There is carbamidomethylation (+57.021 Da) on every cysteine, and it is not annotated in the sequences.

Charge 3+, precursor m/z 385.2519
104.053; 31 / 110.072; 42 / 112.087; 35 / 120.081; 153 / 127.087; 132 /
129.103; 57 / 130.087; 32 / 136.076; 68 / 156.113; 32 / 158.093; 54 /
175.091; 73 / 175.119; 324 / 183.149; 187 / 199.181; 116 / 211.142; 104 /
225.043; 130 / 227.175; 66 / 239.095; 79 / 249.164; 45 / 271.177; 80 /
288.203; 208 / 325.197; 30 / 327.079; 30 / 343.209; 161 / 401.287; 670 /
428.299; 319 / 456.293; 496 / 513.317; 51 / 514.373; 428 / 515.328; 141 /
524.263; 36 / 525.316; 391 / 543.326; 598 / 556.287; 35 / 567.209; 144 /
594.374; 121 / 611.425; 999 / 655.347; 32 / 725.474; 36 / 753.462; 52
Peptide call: RVSLSPLILR (prob. 99%)
Formula: C52H96N16O13
Mass error: -0.4 ppm
Backbone bonds with an ion: 7 of 9
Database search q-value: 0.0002
Observed mass: 1152.734 Da
Order not fixed by the main ion series: R1-S3
Fragment annotation:
* 112.087 = R-NH3 immonium
* 120.081 = b2-NH3²⁺
* 158.093 = y1-NH3
* 175.119 = y1
* 183.149 = internal PL-CO
* 199.181 = internal LI-CO
* 211.142 = internal PL
* 227.175 = internal LI
* 271.177 = y2-NH3
* 288.203 = y2
* 325.197 = b3-H2O
* 343.209 = b3
* 401.287 = y3
* 428.299 = a4
* 456.293 = b4
* 514.373 = y4
* 515.328 = a5
* 525.316 = b5-H2O
* 543.326 = b5
* 611.425 = y5
* 753.462 = b7

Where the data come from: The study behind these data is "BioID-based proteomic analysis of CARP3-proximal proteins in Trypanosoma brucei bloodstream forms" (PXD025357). The sample material stems from Trypanosoma brucei. Sample details: material: cells; time: bloodstream form. Peptides were produced with trypsin as the protease. The mass spectrometer used for acquisition was Q Exactive. Note that fragments of known charge are reported as if singly charged.